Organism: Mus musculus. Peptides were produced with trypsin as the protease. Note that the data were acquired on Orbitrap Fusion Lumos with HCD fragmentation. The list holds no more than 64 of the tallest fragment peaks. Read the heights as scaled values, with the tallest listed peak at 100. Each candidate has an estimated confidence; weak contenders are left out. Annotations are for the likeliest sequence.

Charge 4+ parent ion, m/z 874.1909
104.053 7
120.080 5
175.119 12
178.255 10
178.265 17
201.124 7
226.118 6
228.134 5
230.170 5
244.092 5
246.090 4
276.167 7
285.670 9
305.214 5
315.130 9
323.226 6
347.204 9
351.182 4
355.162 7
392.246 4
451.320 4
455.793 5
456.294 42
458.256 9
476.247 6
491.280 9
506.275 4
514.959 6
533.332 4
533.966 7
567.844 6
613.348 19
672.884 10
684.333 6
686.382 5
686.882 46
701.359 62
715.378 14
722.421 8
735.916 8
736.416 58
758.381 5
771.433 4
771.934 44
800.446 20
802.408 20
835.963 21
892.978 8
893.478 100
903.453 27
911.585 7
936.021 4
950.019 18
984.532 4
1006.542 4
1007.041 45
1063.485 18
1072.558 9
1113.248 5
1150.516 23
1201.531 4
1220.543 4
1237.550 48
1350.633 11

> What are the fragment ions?
104.053: M immonium, 120.080: F immonium, 175.119: y1, 201.124: int. LS, 226.118: int. PQ, 228.134: int. IN, 244.092: int. GAD, 246.090: int. NM, 276.167: y2, 305.214: whole tag, 315.130: int. AGAD, 347.204: y3, 351.182: y6++, 355.162: int. PQE, 392.246: b1, 456.294: b3++, 476.247: y4, 533.332: b5++, 613.348: b6++, 684.333: y6-NH3, 686.882: b7++, 701.359: y6, 736.416: b8++, 771.934: b9++, 800.446: b10++, 802.408: y7, 835.963: b11++, 893.478: b12++, 903.453: y8, 911.585: b3, 950.019: b13++, 1007.041: b14++, 1063.485: y9, 1072.558: b15++, 1150.516: y10, 1237.550: y11, 1350.633: y12

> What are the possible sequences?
{"[TMTpro]-SSK[TMTpro]PGC[Carbamidomethyl]FVAGADINMLSSC[Carbamidomethyl]TTPQEATR": "99%"}

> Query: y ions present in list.
y1, y2, y3, y4, y6, y7, y8, y9, y10, y11 and y12.

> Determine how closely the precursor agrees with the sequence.
Compared with the calculated m/z (874.1897), the error amounts to +1.4 ppm.

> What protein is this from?
Trifunctional enzyme subunit alpha, mitochondrial (Hadha, Q8BMS1), residues 92 to 118.